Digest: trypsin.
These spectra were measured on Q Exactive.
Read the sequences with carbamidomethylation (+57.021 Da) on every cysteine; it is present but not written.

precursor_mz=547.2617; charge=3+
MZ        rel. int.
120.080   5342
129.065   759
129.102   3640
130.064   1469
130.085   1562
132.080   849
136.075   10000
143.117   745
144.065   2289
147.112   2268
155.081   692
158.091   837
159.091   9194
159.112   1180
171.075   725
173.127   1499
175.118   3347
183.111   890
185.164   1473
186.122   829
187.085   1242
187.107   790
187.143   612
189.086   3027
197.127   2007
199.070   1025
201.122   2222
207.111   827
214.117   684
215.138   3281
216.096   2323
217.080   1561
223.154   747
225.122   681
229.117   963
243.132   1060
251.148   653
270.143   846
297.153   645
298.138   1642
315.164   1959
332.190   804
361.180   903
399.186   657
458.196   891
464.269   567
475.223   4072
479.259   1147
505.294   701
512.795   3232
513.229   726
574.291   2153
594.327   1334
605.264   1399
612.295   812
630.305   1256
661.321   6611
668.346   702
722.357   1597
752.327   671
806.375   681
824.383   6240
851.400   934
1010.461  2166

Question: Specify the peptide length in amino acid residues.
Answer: Residue count: 14.

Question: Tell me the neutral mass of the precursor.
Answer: 1638.763 Da, calculated as (m/z − 1.00728) × 3.

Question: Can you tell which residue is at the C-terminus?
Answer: Residue: arginine (R).

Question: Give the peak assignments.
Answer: [(175.118, "y1"), (361.180, "y3"), (475.223, "y4"), (574.291, "y5"), (661.321, "y6"), (824.383, "y7"), (1010.461, "y8"), (612.295, "y10^2"), (217.080, "b2"), (630.305, "b6"), (158.091, "y1-NH3"), (458.196, "y4-NH3"), (806.375, "y7-H2O"), (199.070, "b2-H2O"), (298.138, "b3-H2O"), (399.186, "b4-H2O"), (513.229, "b5-H2O"), (189.086, "a2"), (159.112, "int SV-CO"), (173.127, "int TV-CO"), (183.111, "int TV-H2O"), (186.122, "int NV-CO"), (187.107, "int SV"), (201.122, "int TV"), (214.117, "int NV"), (216.096, "int TN"), (297.153, "int VTN-H2O"), (315.164, "int VTN"), (136.075, "Imm-Y"), (159.091, "Imm-W")]

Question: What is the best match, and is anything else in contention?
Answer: DTVTNVWYSVNGER
Conf.: 99%

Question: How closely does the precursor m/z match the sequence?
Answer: Calculated m/z 547.2619 implies an error of -0.3 ppm.

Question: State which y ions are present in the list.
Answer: y1, y3, y4, y5, y6, y7, y8 and y10.

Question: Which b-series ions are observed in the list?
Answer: b2 and b6.